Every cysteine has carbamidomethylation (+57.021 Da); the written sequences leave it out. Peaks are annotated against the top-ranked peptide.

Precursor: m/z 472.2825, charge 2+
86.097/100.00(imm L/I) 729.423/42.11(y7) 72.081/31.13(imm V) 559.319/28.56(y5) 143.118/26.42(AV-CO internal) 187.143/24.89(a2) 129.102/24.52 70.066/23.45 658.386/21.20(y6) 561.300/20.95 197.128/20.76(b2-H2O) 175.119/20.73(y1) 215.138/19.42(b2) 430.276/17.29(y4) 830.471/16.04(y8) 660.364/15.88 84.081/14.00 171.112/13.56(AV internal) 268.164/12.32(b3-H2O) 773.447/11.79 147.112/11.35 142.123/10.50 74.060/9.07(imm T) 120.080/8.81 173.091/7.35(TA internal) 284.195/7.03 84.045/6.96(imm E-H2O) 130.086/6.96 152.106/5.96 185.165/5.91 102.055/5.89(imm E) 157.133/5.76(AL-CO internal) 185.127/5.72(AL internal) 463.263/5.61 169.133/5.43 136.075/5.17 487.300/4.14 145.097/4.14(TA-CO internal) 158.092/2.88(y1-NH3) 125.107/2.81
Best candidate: LTAVEAALR
Posterior probability: 99%
Modified residues: none; Monoisotopic mass: 942.5498 Da; Mass error: +0.7 ppm; Intensity explained: 70%; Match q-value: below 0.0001; Observed mass: 942.550 Da; Residues the ladder does not order: A6-L8

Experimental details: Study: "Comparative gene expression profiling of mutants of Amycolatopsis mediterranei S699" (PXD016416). Sample: Amycolatopsis mediterranei S699. Conditions of this sample: material: cells. The digesting enzyme was trypsin. Which instrument? Q Exactive.